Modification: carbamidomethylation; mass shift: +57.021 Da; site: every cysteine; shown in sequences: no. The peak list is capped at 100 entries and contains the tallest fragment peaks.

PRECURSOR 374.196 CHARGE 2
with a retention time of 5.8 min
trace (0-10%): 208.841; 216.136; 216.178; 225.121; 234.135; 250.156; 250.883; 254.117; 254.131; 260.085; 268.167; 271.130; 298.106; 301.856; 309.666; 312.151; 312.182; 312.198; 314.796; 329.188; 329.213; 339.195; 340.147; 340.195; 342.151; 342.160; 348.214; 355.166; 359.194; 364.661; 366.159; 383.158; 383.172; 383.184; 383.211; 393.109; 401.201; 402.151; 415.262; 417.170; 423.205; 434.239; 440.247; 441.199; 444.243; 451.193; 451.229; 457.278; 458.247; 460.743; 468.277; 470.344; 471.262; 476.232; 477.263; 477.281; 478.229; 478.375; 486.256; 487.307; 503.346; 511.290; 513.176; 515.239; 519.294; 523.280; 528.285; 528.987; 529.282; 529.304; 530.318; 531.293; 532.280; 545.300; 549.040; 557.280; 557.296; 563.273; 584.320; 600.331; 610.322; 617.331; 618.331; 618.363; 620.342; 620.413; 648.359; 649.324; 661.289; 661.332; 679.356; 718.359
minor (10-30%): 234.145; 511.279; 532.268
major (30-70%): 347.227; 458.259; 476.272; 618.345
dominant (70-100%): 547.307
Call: EAAELSK, near certain
Modifications: none
Formula: C31H54N8O13
Calculated monoisotopic mass: 746.3810 Da
Share of listed intensity explained: 51%
Bonds covered: 5 of 6
Protein's organism: Caulobacter vibrioides
Measured neutral mass: 746.377 Da
Order taken from the database: S6-K7
Peaks accounted for: 216.14 [y2-H2O], 234.15 [y2], 254.12 [b3-H2O], 347.23 [y3], 383.16 [b4-H2O], 401.20 [int. AELS], 458.26 [y4-H2O], 476.27 [y4], 529.30 [y5-H2O], 547.31 [y5], 600.33 [y6-H2O], 618.35 [y6]

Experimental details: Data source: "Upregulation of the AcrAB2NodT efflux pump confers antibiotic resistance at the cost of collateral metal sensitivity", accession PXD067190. The sample was obtained from Caulobacter vibrioides. Conditions of this sample: material: whole cells (total protein fraction). The enzyme used for digestion was trypsin. Which instrument? timsTOF Pro.